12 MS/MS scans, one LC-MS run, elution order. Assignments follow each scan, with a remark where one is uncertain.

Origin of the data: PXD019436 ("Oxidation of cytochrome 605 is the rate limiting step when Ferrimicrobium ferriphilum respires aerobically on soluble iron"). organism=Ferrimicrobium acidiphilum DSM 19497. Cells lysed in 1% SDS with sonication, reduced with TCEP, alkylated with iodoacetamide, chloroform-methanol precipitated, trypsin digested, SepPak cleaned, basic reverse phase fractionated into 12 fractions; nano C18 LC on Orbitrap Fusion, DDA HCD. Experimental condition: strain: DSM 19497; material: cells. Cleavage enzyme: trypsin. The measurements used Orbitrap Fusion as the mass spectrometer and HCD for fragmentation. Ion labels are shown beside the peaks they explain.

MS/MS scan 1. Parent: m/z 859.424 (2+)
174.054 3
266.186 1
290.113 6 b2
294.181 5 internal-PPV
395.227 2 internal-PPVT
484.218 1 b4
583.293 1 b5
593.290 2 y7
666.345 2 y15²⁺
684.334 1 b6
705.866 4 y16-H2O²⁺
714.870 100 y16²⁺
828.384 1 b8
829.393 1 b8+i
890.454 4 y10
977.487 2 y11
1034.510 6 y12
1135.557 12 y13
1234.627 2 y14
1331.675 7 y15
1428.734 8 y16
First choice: AW(diox)PPVTGSPTVSGGASSK
ID confidence: 40%

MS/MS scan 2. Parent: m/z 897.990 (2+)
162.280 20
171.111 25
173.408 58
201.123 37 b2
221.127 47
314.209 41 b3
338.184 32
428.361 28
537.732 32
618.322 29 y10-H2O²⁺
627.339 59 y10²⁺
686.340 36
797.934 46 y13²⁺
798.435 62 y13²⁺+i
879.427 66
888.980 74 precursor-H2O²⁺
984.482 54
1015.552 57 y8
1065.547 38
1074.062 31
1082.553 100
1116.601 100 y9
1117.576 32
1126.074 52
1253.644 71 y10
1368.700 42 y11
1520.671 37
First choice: TVILDHTQLQQLTER
ID confidence: 90%
Modifications: none; Chemical formula: C77H131N23O26; Calculated mass: 1793.9636 Da

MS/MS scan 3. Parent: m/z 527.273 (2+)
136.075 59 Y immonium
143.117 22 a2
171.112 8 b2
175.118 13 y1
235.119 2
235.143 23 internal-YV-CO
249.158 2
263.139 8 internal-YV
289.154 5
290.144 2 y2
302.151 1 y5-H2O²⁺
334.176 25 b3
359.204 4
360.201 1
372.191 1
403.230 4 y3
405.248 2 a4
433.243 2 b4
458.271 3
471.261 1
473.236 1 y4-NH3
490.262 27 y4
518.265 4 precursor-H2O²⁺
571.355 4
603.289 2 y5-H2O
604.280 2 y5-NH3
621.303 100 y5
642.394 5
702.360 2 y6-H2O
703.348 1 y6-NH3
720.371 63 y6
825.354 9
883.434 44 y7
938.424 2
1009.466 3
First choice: GLYVMSLDR
ID confidence: 99%
Modifications: none; Chemical formula: C46H76N12O14S; Calculated mass: 1052.5325 Da

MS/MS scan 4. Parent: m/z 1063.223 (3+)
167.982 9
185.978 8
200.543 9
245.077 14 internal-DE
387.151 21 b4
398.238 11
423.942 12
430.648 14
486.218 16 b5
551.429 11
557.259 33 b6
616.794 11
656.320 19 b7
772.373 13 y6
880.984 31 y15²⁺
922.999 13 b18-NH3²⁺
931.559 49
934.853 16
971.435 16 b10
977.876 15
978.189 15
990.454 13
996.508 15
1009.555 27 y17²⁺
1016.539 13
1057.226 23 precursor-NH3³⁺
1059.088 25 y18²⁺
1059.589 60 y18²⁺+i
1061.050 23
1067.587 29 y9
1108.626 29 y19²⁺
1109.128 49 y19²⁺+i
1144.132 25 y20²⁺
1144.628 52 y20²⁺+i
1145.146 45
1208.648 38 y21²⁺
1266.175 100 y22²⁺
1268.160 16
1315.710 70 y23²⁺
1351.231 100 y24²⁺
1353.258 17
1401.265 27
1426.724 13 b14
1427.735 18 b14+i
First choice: AADEVAVDEAVVTRPPKIEEPVVPEELER isolated at M+1
ID confidence: 90%
Modifications: none; Chemical formula: C139H228N36O49; Calculated mass: 3185.6456 Da

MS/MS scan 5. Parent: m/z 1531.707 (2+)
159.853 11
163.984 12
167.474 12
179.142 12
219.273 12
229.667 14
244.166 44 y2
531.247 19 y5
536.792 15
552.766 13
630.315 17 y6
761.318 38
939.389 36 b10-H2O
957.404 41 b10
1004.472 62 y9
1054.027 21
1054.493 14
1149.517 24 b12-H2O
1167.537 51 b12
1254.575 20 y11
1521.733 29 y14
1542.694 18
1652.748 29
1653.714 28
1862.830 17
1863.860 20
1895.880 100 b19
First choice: TASSYDGAGFPIPNYGPISYPNYVN(deam)GDPK
ID confidence: 80%

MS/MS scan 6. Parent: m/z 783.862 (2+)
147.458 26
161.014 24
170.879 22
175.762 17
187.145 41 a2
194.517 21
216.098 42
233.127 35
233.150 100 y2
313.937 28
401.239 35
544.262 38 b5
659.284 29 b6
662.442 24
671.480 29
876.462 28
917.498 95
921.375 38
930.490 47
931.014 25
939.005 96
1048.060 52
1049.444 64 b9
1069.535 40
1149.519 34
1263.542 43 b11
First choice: ITDVDDFDQVDATL
ID confidence: 90%
Modifications: none; Chemical formula: C67H103N15O28; Calculated mass: 1565.7097 Da

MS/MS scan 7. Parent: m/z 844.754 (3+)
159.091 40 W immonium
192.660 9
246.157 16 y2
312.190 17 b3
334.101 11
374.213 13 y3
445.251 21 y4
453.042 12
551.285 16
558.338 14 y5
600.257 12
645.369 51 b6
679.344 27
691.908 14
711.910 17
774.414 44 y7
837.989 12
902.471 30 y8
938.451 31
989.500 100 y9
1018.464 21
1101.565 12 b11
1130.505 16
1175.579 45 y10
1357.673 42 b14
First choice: PITLGYLDGNGANAWSQESLAQAR
ID confidence: 90%
Modifications: none; Chemical formula: C110H170N32O37; Calculated mass: 2531.2405 Da

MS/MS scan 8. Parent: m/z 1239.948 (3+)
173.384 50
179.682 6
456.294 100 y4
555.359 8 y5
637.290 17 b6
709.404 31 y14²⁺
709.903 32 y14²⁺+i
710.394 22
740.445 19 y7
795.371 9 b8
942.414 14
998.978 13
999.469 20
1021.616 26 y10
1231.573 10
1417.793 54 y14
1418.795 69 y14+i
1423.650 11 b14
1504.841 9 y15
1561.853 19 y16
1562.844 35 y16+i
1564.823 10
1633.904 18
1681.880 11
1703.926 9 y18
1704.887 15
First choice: ATSN(deam)YVSAN(deam)GDEVLFETTLAAGSPGQNPAINAVPAIR
ID confidence: 80%

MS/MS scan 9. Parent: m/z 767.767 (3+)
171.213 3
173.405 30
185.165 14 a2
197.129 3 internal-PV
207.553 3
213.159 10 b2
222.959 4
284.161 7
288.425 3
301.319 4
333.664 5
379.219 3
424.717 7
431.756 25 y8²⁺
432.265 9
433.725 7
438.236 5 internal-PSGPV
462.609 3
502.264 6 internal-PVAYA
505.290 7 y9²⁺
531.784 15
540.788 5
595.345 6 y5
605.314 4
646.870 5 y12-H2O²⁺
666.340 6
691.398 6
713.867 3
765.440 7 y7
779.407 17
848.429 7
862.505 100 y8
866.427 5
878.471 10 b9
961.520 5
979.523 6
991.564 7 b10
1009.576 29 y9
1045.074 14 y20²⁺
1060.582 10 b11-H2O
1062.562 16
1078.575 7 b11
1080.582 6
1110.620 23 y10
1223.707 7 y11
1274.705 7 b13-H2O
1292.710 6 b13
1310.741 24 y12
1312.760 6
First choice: VLPSGPVNNISLTFPVAYAITK
ID confidence: 90%
Modifications: none; Chemical formula: C108H173N25O30; Calculated mass: 2300.2780 Da

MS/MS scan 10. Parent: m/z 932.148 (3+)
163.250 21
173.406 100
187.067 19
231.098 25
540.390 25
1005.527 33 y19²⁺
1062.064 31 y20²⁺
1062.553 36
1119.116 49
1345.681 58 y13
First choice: GVDTGELLLESVHVPAEN(deam)VIGEVGGFR
ID confidence: 50%

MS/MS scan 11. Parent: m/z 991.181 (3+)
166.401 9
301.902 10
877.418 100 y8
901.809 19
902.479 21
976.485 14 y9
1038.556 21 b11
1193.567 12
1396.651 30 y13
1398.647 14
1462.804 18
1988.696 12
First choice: GNKVDIAGPSVPVQVLGFSEVPSAGDQFR isolated at M+1
ID confidence: 55%

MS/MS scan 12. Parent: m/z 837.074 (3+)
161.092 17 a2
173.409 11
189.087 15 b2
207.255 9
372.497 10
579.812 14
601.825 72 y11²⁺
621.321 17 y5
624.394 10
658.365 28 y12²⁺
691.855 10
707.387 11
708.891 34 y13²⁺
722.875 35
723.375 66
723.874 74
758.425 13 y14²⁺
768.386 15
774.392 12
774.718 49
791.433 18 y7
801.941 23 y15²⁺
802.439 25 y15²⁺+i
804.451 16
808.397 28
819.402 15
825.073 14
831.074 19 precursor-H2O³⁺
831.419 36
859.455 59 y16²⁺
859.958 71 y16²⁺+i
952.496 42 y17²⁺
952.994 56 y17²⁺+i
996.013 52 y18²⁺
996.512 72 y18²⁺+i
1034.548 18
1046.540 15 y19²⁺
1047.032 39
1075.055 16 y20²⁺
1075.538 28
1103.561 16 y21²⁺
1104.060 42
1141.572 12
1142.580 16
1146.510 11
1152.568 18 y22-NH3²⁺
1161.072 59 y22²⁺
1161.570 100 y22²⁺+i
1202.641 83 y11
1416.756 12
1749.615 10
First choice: STN(deam)GGTSWDSVTLPSNLGLHAHTR
ID confidence: 90%
Modifications: deamidation on N3; Chemical formula: C106H165N33O38; Calculated mass: 2508.1993 Da